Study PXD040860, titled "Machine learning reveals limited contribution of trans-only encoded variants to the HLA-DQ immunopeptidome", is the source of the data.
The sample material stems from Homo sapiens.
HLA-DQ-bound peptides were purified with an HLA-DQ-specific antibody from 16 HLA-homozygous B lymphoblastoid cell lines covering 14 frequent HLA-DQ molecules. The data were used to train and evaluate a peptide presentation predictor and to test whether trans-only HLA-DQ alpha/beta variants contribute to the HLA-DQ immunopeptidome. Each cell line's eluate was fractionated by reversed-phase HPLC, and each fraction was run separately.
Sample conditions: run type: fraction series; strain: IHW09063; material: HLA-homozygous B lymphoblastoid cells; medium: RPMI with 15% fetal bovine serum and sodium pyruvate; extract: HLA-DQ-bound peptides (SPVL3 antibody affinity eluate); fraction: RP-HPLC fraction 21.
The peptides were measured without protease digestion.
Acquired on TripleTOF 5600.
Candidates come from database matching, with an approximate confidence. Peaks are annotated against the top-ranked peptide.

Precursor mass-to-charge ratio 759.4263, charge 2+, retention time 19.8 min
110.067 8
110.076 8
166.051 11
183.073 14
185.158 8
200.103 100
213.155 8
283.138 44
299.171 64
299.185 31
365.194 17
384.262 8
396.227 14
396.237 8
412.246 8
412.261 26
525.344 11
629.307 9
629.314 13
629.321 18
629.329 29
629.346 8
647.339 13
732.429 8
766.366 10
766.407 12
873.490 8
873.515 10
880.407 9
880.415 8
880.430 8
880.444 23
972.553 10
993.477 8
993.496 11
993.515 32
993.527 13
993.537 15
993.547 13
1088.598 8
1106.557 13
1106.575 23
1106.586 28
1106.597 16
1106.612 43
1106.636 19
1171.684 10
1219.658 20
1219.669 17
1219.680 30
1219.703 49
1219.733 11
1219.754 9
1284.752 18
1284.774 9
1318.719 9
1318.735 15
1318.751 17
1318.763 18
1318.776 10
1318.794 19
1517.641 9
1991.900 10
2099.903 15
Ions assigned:
629.329 → y7
880.430 → y9 +NH
993.515 → y10 +L
1106.597 → y11 +I
1219.680 → y12 +I
1318.751 → y13 +V
200.103 → b2 +AQ
299.171 → b3 +V
412.261 → b4 +I
525.344 → b5 +I
1171.684 → b11
1284.752 → b12 +I
1088.598 → y11-H2O
183.073 → b2-NH3
384.262 → a4
283.138 → int. PGQ
365.194 → int. LNH
396.227 → int. PGQI
Sequences that fit:
  AQVIILNHPGQISAG (99%)
Modifications: none
Formula: C67H112N20O20
Backbone bonds with an ion: 8 of 14
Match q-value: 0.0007
Measured neutral mass: 1516.838 Da
Order taken from the database: A1-Q2, N7-H8, P9-Q11, S13-G15